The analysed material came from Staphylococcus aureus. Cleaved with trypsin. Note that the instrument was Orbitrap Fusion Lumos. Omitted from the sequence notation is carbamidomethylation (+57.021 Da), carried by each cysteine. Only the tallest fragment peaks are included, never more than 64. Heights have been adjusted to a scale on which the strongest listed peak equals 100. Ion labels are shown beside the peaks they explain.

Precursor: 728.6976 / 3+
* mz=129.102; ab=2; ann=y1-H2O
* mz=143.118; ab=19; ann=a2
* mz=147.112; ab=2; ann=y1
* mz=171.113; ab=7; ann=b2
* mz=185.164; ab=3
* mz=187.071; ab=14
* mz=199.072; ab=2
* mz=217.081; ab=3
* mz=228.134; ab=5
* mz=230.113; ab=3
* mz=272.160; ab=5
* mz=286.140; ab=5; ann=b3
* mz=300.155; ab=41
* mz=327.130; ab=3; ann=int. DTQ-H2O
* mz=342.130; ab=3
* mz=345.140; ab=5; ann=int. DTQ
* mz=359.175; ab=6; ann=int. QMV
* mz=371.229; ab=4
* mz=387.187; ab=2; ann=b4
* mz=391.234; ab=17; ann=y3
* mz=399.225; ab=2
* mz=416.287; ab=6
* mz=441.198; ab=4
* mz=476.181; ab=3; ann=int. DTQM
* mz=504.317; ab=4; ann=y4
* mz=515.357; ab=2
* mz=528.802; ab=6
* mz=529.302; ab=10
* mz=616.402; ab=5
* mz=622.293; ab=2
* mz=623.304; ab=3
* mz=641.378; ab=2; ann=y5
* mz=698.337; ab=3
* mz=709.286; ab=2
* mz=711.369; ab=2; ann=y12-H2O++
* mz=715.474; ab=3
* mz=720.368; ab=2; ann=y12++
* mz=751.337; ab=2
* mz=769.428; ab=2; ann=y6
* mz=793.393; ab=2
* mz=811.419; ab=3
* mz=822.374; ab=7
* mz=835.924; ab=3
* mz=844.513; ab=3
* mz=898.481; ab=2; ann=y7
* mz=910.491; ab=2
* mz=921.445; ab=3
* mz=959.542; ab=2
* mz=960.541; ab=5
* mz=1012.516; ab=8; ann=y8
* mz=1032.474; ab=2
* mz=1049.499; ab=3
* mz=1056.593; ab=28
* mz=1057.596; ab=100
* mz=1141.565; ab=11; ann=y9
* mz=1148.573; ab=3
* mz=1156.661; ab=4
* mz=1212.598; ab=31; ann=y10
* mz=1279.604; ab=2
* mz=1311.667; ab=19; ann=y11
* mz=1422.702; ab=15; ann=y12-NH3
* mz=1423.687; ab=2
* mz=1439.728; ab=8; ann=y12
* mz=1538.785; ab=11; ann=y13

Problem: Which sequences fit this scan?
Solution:
1) GLDTQMVQVAENEQHLPFK (prob. 99%)
Likely interfering peptide: GELVPDEVTVGIVK (2+), giving 187.071 (b2); 300.155 (b3); 399.225 (b4); 416.287 (y4); 515.357 (y5); 616.402 (y6); 715.474 (y7); 844.513 (y8); 959.542 (y9); 1056.593 (y10)